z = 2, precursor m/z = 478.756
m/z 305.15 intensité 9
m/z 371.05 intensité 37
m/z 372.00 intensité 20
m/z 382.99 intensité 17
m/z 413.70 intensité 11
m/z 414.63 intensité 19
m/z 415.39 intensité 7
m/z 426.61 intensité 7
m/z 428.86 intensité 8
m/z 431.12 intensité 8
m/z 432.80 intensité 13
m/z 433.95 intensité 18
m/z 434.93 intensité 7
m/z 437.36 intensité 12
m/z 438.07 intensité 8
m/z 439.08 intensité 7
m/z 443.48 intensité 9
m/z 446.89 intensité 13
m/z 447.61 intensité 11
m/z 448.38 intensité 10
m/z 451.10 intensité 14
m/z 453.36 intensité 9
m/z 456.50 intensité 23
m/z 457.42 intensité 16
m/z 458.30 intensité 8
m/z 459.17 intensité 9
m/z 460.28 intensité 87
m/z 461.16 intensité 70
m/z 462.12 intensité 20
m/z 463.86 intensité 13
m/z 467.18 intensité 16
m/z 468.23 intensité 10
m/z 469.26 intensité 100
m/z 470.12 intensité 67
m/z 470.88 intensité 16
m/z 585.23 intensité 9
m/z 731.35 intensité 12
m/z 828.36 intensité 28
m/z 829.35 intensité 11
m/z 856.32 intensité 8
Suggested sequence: KPTEEQPK
Match probability: 95%
Formula: C41H69N11O15
Calculated mass: 955.4975 Da
Intensity explained: 21%
Backbone bonds with an ion: 3 of 7
Measured neutral mass: 955.497 Da
Interpreted peaks: {"prec-H2O(2+)": 469.26, "y7": 828.36, "y6": 731.35, "y7+i": 829.35, "b5": 585.23, "b4-H2O": 438.07}

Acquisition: Cleaved with trypsin. Fragmentation technique: CID. Low-resolution MS/MS; allow 0.5 m/z on fragment masses.